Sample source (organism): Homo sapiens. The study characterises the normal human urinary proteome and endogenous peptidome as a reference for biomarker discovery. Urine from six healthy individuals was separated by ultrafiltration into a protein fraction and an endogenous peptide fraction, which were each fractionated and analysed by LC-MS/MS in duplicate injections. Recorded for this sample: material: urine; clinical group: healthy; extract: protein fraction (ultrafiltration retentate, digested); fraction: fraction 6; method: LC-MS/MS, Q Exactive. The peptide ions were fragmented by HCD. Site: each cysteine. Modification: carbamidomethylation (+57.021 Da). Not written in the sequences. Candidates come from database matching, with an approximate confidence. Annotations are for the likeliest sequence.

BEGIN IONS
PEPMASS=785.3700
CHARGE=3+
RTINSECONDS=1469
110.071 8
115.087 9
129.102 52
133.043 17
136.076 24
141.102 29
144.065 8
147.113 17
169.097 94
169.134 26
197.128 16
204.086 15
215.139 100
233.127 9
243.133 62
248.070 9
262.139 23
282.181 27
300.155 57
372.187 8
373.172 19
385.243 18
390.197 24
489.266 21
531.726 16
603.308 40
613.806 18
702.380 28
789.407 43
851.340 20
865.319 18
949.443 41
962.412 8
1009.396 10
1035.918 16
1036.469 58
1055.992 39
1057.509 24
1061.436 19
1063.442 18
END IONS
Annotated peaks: y1 +K (147.113) | y2 +D (262.139) | y3 +Q (390.197) | y4 +V (489.266) | y5 +N (603.308) | y6 +V (702.380) | y7 +S (789.407) | y8 +C (949.443) | y9 +S (1036.469) | y19^2 (1055.992) | b2 +LE (243.133) | b3 +G (300.155) | b10 (1057.509) | y1-H2O (129.102) | y3-H2O (372.187) | y3-NH3 (373.172) | y17-NH3^2 (962.412) | a2 (215.139) | int SC (248.070) | immonium C(cam) (133.043) | immonium Y (136.076)
Peptide: LEGLQEKDSGPYSCSVNVQDK at M+1 - good, 90%
Chemical formula: C98H157N27O38S; Calculated mass: 2352.0904 Da; Explained intensity: 64%; Bonds covered: 12 of 20; Taxon: Homo sapiens; Neutral mass: 2353.088 Da (M+1 peak); Residues the ladder does not order: L1-E2, L4-G10, P11-Y12